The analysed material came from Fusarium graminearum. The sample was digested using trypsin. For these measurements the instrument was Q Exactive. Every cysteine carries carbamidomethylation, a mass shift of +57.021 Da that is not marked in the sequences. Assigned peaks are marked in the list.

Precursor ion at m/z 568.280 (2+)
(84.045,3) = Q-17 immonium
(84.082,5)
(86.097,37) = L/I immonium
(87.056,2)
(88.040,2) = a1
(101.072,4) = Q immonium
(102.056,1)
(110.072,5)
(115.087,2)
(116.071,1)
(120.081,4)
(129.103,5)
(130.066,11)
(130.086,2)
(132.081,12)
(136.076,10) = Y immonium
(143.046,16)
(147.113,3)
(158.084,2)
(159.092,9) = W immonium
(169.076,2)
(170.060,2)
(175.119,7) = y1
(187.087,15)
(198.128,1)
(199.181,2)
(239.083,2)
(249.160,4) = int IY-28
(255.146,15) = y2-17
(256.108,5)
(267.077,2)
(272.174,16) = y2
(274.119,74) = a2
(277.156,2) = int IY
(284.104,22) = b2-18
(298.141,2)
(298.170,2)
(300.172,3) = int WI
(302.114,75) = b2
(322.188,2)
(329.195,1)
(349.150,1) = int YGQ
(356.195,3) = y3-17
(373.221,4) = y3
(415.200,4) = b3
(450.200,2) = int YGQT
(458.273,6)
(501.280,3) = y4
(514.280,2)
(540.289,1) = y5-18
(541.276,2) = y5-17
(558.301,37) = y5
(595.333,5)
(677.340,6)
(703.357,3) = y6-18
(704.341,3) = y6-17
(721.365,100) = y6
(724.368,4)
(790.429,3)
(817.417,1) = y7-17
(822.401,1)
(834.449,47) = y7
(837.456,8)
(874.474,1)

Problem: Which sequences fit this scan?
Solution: DWIYGQTPR 0.99

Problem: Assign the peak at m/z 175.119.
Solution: m/z 175.119, ion y1, the last residue (R), charge 1+.

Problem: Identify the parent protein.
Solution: Putative lipoate-protein ligase A (MDCFG202_LOCUS63860, A0A9N8NDR6, Gibberella zeae), residues 293 to 301; it is shared, with other genes numbering 1.

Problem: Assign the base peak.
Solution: Ion: y6. m/z: 721.365. Corresponds to the last 6 residues (YGQTPR), charge 1+.

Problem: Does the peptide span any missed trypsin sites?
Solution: None.